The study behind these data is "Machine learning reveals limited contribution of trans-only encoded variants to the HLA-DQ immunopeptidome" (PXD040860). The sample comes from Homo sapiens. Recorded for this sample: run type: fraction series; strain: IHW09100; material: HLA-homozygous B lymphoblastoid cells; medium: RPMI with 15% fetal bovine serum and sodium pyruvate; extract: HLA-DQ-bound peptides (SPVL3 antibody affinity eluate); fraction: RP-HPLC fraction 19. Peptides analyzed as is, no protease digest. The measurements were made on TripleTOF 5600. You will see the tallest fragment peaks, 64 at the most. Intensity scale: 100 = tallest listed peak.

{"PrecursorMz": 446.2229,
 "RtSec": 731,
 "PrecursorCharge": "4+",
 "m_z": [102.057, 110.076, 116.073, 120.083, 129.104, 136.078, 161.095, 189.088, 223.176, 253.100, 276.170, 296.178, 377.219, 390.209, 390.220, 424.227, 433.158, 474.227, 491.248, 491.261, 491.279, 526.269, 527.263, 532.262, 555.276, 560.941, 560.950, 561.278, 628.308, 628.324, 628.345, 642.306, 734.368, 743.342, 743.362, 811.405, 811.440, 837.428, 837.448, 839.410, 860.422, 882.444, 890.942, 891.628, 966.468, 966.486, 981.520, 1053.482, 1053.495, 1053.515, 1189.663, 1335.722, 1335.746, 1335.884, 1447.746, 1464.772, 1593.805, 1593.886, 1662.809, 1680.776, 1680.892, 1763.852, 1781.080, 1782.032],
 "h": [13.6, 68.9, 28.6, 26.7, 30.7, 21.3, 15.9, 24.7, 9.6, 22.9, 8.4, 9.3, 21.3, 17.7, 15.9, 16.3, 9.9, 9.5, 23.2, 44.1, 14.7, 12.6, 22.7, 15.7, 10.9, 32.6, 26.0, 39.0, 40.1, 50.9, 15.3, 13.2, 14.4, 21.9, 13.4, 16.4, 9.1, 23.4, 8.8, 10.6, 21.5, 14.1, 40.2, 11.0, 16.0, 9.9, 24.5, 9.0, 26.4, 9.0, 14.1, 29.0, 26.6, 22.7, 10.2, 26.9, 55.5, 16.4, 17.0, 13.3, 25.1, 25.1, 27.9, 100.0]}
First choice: TSEGVRYFVDHNTRT, 0.99
Molecular formula: C76H116N24O26 | Calculated mass: 1780.8493 Da | Intensity explained: 31% | Bond coverage: 10 of 14 | Protein: NEDD4-like E3 ubiquitin-protein ligase WWP2 (WWP2, O00308) | Protein positions: 455-469 | Organism: Homo sapiens | Order not shown by the fragments: G4-V5, R6-V9
What each peak is: 1593.805 y13, 628.324 y5, 491.261 y4, 561.278 y14+++ isotope, 560.941 y14+++, 1464.772 y12, 120.083 immonium F, 189.088 b2, 743.342 y6, 136.078 immonium Y, 377.219 y3, 1662.809 b14, 161.095 a2, 102.057 y1-H2O, 1680.776 y14, 1447.746 y12-NH3, 474.227 b5, 276.170 y2